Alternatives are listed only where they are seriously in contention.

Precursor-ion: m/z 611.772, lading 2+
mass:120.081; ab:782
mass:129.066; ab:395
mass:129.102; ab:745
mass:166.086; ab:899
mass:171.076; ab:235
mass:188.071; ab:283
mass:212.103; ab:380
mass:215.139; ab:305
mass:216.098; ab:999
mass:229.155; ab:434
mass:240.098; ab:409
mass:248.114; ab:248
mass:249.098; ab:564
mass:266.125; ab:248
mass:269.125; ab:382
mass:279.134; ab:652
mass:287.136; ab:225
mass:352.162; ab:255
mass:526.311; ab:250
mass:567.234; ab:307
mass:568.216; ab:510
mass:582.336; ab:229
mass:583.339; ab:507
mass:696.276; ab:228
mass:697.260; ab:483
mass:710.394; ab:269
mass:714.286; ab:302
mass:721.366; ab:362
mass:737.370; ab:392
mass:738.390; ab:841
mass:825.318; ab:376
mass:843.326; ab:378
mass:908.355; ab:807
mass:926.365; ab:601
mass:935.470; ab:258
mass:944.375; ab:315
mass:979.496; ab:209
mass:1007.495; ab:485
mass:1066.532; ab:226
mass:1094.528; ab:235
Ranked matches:
#1 QHFGDEETIF, probability 0.99
Mods: none
Formula: C55H75N13O19
Calculated monoisotopic mass: 1221.5302 Da
Explained intensity: 37%
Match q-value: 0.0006
Source protein: Histone acetyltransferase type B catalytic subunit (hat-1, Q21484)
Taxon: Caenorhabditis elegans
Order not fixed by the main ion series: Q1-H2, F3-E6
Peak assignments:
mass:120.081; ab:782; ann:Imm-F
mass:129.066; ab:395; ann:n/a
mass:129.102; ab:745; ann:n/a
mass:166.086; ab:899; ann:y1
mass:171.076; ab:235; ann:n/a
mass:188.071; ab:283; ann:n/a
mass:212.103; ab:380; ann:n/a
mass:215.139; ab:305; ann:n/a
mass:216.098; ab:999; ann:n/a
mass:229.155; ab:434; ann:n/a
mass:240.098; ab:409; ann:n/a
mass:248.114; ab:248; ann:b2-H2O
mass:249.098; ab:564; ann:b2-NH3
mass:266.125; ab:248; ann:b2
mass:269.125; ab:382; ann:n/a
mass:279.134; ab:652; ann:n/a
mass:287.136; ab:225; ann:n/a
mass:352.162; ab:255; ann:n/a
mass:526.311; ab:250; ann:n/a
mass:567.234; ab:307; ann:b5-H2O
mass:568.216; ab:510; ann:b5-NH3
mass:582.336; ab:229; ann:n/a
mass:583.339; ab:507; ann:n/a
mass:696.276; ab:228; ann:b6-H2O
mass:697.260; ab:483; ann:b6-NH3
mass:710.394; ab:269; ann:n/a
mass:714.286; ab:302; ann:b6
mass:721.366; ab:362; ann:n/a
mass:737.370; ab:392; ann:n/a
mass:738.390; ab:841; ann:n/a
mass:825.318; ab:376; ann:b7-H2O
mass:843.326; ab:378; ann:b7
mass:908.355; ab:807; ann:n/a
mass:926.365; ab:601; ann:b8-H2O
mass:935.470; ab:258; ann:n/a
mass:944.375; ab:315; ann:b8
mass:979.496; ab:209; ann:n/a
mass:1007.495; ab:485; ann:n/a
mass:1066.532; ab:226; ann:n/a
mass:1094.528; ab:235; ann:n/a

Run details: The sample analysed here came from Caenorhabditis elegans. Sample details: strain: syp-4::ha(ie29); gfp::cosa-1(meIs8); genotype: HA-tagged SYP-4, GFP-tagged COSA-1; material: meiotic nuclei from germline; time: young adult (48 hours after L1); medium: peptone-enriched nematode growth medium with E. coli OP50; treatment: bait: anti-HA antibody (SYP-4::HA); extract: anti-HA immunoprecipitation, in-gel digestion. Protein digestion was performed with chymotrypsin.